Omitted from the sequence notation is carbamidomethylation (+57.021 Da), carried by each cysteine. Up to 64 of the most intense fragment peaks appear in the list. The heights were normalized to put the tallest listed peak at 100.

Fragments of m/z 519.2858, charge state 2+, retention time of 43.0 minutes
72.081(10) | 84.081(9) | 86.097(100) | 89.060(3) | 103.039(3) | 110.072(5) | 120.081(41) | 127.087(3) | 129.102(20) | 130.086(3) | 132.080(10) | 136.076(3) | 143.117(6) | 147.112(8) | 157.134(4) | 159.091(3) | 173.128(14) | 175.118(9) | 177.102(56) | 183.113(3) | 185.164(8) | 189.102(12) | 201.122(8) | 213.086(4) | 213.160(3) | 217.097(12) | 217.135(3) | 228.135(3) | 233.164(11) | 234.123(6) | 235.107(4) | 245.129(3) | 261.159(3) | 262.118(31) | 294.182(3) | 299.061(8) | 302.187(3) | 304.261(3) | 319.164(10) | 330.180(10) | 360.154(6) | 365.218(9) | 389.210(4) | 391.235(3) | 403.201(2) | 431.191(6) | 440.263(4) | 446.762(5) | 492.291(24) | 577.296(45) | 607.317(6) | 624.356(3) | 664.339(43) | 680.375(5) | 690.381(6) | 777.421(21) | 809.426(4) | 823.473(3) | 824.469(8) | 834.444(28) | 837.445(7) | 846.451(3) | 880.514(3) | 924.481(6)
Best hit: ISFIPDFAK
Est. probability: 99%
Modified residues: none; Chemical formula: C51H76N10O13; Precursor error: -2.2 ppm; Intensity explained: 42%; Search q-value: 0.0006; Neutral mass: 1036.557 Da; Order not shown by the fragments: P5-D6, F7-A8
Fragment annotation: 147.112 [y1+], 365.218 [y3+], 577.296 [y5+], 690.381 [y6+], 837.445 [y7+], 924.481 [y8+], 201.122 [b2+], 129.102 [y1-H2O+], 130.086 [y1-NH3+], 183.113 [b2-H2O+], 330.180 [b3-H2O+], 173.128 [a2+], 360.154 [PDF internal], 431.191 [PDFA internal], 84.081 [Imm-K-NH3], 86.097 [Imm-L/I], 120.081 [Imm-F]

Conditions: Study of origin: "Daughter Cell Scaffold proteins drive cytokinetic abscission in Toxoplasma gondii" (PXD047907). Species: Toxoplasma gondii GT1. The sample: material: tachyzoites. The peptides come from proteins digested with trypsin. The experiment used Q Exactive as its mass spectrometer.